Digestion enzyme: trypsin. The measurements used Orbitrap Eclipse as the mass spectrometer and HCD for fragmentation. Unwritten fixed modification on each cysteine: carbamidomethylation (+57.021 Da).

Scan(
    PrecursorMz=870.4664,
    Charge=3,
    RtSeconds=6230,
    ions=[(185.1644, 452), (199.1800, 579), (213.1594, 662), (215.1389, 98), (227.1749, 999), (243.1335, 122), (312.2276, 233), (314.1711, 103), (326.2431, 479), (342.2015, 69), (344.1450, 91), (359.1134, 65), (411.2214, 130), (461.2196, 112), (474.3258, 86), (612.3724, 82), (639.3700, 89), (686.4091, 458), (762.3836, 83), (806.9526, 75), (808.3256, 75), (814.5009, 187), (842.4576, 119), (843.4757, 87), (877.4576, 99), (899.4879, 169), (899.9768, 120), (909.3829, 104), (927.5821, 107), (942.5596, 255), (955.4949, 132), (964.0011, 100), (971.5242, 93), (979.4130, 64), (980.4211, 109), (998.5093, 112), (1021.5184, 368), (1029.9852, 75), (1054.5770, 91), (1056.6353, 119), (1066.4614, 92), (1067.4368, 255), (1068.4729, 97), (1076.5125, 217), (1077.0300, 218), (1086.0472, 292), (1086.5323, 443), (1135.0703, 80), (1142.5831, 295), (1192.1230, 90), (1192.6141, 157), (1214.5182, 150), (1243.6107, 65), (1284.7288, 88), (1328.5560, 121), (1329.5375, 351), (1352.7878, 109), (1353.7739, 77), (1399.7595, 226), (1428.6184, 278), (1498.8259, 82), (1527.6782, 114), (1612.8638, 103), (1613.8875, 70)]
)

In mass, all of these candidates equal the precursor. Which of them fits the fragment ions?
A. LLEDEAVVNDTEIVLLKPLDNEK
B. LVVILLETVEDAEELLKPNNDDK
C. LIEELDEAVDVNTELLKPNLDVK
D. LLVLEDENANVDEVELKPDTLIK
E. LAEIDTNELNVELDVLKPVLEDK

LLVLEDENANVDEVELKPDTLIK, option D.

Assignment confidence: very strong, 99%
Annotated peaks: {"185.16": "int LV-CO", "199.18": "a2", "213.16": "int LV", "215.14": "int TL", "227.17": "b2", "243.13": "int LE", "326.24": "b3", "342.20": "int VLE", "344.15": "int VDE", "474.33": "y4", "686.41": "y6", "806.95": "y14(2+)", "814.50": "y7", "842.46": "y15(2+)", "899.49": "y16(2+)", "927.58": "y8", "955.49": "y17-NH3(2+)", "964.00": "y17(2+)", "1021.52": "y18(2+)", "1056.64": "y9", "1077.03": "y19-H2O(2+)", "1086.05": "y19(2+)", "1142.58": "y20(2+)", "1192.12": "y21(2+)", "1192.61": "b11-H2O", "1284.73": "y11", "1399.76": "y12", "1498.83": "y13", "1612.86": "y14"}